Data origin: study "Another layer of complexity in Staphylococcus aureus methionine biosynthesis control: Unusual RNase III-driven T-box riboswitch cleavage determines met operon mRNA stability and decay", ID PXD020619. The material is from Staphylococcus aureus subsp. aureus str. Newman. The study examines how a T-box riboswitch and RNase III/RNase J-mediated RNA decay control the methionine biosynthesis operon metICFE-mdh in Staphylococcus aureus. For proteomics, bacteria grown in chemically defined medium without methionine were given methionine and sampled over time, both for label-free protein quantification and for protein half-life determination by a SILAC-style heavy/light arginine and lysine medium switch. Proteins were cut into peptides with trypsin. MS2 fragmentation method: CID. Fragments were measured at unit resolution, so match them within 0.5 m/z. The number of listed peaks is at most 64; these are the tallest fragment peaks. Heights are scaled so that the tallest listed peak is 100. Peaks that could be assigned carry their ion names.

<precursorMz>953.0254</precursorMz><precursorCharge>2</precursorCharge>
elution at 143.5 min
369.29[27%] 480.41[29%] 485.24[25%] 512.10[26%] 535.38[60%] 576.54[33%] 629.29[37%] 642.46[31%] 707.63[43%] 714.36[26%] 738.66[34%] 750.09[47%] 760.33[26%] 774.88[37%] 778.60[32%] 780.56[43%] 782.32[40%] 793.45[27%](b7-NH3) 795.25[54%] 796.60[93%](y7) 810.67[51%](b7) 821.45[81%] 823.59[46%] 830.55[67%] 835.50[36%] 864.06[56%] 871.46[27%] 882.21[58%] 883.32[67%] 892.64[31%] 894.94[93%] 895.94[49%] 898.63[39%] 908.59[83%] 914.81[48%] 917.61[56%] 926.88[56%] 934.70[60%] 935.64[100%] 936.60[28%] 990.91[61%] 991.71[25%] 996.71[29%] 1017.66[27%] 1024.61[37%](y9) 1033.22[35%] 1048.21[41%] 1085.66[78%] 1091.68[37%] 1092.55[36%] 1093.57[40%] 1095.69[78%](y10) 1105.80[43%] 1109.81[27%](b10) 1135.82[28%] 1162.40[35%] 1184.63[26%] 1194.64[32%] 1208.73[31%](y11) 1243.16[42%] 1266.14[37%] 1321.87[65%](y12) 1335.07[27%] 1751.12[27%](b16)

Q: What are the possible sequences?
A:
1. EQVLNLLAEVAENDIVK[+8.0142] - 99%

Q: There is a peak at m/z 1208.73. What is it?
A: m/z 1208.73 represents y11, namely the last 11 residues (LAEVAENDIVK), charge 1+.

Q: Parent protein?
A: D-alanyl carrier protein (dltC, A6QFE5), residues 5 to 21.

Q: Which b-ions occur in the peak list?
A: b7, b10 and b16.

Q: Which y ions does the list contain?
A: y7, y9, y10, y11 and y12.